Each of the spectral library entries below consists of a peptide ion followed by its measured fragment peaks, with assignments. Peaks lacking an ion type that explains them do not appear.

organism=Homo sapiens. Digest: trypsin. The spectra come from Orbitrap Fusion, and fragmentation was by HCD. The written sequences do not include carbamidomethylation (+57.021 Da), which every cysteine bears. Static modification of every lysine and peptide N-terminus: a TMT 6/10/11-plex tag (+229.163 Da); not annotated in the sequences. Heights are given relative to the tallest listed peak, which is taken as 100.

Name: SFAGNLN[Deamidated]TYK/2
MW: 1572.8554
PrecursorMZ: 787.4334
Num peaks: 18
120.0804 8 Imm-F
136.0753 9 Imm-Y
230.1693 100 whole tag
289.2062 7 a1
317.2003 18 b1
376.2743 30 y1
436.2705 9 a2
464.2690 19 b2
535.3063 11 b3
539.3387 11 y2
592.3267 6 b4
640.3847 24 y3
706.3675 14 b5
755.4114 7 y4
934.4792 25 b7
1035.5253 6 b8
1110.5857 6 y8
1257.6571 6 y9
Match probability: 99%

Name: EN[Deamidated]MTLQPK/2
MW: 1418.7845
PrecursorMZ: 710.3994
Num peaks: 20
230.1698 100 whole tag
331.2163 12 a1
359.2121 22 b1
376.2765 35 y1
473.3273 97 y2
474.2389 91 b2
583.3767 5 y3-H2O
584.3579 12 y3-NH3
601.3909 9 y3
605.2798 11 b3
706.3249 13 b4
714.4650 5 y4
791.4122 8 a5
815.5167 6 y5
819.4123 17 b5
919.4684 8 a6
946.5584 27 y6
947.4644 26 b6
1044.5634 5 y7-NH3
1061.5920 8 y7
Match probability: 99%

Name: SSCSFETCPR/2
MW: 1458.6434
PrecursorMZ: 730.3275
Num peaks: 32
120.0803 35 Imm-F
133.0425 39 Imm-C(cam)
158.0924 17 y1-NH3
175.1186 20 y1
230.1695 98 whole tag
255.1441 100 y2-NH3
272.1708 47 y2
289.2060 24 a1
317.2017 32 b1
376.2371 13 a2
404.2344 15 b2
415.1745 27 y3-NH3
432.1981 12 y3
533.2476 57 y4
536.2703 18 a3
564.2636 23 b3
633.2852 16 b4-H2O
651.2955 56 b4
662.2953 8 y5
721.3176 18 p-H2O++
770.3719 26 a5
780.3419 8 b5-H2O
798.3657 43 b5
809.3550 17 y6
896.3778 23 y7
899.4119 20 a6
927.4042 79 b6
1010.4424 21 b7-H2O
1028.4532 31 b7
1056.4125 13 y8
1143.4541 39 y9
1170.4673 7 b8-H2O
Match probability: 99%

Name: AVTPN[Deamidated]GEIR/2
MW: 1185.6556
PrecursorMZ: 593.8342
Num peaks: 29
158.0922 14 y1-NH3
175.1184 57 y1
213.0864 4 PN[Deamidated] internal
230.1696 73 whole tag
270.1071 4 PN[Deamidated]G internal
271.1754 16 y2-NH3
273.2123 23 a1
288.2022 77 y2
301.2064 56 b1
302.0983 5 N[Deamidated]GE internal
372.2839 13 a2
399.1486 10 PN[Deamidated]GE internal
400.2748 32 b2
473.3283 30 a3
474.2647 100 y4
483.3103 4 b3-H2O
501.3226 48 b3
571.2853 5 y5-H2O
572.2632 4 y5-NH3
589.2905 16 y5
668.3349 4 y6-H2O
669.3217 8 y6-NH3
686.3431 12 y6
713.4006 32 b5
770.4272 13 b6
787.3950 4 y7
871.4679 11 a7
886.4596 10 y8
899.4683 28 b7
Match probability: 99%